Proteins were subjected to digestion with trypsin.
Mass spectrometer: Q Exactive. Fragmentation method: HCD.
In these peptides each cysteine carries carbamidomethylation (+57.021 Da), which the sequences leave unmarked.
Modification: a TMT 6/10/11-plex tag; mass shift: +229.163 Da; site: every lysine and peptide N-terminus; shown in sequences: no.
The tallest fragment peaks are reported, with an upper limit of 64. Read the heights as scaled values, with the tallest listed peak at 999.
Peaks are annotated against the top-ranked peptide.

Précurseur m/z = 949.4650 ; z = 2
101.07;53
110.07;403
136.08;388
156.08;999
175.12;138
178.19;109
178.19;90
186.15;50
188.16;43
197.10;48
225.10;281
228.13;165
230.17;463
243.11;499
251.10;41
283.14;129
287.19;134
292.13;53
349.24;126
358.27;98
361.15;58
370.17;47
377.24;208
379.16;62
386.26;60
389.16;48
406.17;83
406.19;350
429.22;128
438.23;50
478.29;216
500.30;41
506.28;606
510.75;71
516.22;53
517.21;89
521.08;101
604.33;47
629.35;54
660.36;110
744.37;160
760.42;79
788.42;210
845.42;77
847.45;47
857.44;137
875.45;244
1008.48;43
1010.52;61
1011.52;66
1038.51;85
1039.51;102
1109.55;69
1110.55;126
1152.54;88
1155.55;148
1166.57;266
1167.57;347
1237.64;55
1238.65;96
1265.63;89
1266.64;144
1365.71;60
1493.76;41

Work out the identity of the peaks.
Q immonium 101.07 | H immonium 110.07 | Y immonium 136.08 | y(1) 156.08 | y(2)-H2O 225.10 | VQ internal 228.13 | tag ion 230.17 | y(2) 243.11 | SY internal 251.10 | PGQ internal 283.14 | QY internal 292.13 | a(1) 349.24 | QSY-H2O internal 361.15 | PGQS internal 370.17 | b(1) 377.24 | QSY internal 379.16 | y(3) 406.17 | a(2) 478.29 | b(2) 506.28 | y(4)-H2O 516.22 | y(4)-NH3 517.21 | b(4) 660.36 | a(5) 760.42 | b(5) 788.42 | a(6) 847.45 | b(6)-H2O 857.44 | b(6) 875.45 | a(7) 1010.52 | a(7) isotope 1011.52 | b(7) 1038.51 | b(7) isotope 1039.51 | b(8) 1109.55 | b(9) 1166.57 | b(9) isotope 1167.57 | a(10) 1237.64 | b(10) 1265.63

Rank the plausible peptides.
FEPGQSYAGVVQYSH
Confidence in the match: high, 99%

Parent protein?
Collagen alpha-1(VI) chain (COL6A1, P12109), residues 653 to 667.

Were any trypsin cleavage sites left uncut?
None were missed.